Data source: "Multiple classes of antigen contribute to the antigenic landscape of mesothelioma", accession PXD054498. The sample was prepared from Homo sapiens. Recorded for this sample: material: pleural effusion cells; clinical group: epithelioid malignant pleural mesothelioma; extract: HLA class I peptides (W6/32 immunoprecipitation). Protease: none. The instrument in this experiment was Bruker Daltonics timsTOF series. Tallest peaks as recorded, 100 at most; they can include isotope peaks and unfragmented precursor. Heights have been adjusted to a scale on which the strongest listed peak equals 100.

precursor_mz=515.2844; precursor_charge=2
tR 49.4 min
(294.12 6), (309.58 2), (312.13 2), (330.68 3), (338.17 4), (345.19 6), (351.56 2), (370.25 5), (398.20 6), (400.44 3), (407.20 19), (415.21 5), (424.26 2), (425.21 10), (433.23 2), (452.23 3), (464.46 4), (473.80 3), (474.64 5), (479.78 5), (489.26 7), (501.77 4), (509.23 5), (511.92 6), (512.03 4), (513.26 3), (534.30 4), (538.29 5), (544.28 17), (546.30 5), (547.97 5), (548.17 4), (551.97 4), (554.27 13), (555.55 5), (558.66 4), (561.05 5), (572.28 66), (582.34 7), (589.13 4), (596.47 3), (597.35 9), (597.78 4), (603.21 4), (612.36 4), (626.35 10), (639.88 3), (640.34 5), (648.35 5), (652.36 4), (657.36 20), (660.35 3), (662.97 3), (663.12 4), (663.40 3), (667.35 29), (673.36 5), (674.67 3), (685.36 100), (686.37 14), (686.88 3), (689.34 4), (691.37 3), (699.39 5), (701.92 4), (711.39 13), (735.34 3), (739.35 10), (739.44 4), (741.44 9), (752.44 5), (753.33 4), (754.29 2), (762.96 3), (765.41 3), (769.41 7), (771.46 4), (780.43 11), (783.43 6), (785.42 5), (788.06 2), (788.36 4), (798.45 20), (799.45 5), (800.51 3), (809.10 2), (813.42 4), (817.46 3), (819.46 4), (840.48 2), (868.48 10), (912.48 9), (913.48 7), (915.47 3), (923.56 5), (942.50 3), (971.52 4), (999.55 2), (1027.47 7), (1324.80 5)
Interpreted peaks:
  312.13 b3
  425.21 b4
  572.28 b5
  685.36 b6
  798.45 b7
  912.48 b8
  294.12 b3-H2O
  407.20 b4-H2O
  554.27 b5-H2O
  667.35 b6-H2O
  780.43 b7-H2O
  544.28 a5
  657.36 a6
  686.37 b6 M+1
  799.45 b7 M+1
  913.48 b8 M+1
Candidates, best first: {"SHSIFLINV": 0.99}
Modified residues: none | Chemical formula: C48H76N12O13 | Precursor error: -10.9 ppm | Explained intensity: 48% | Bond coverage: 6 of 8 | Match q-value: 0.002 | Organism: Homo sapiens | Measured neutral mass: 1028.554 Da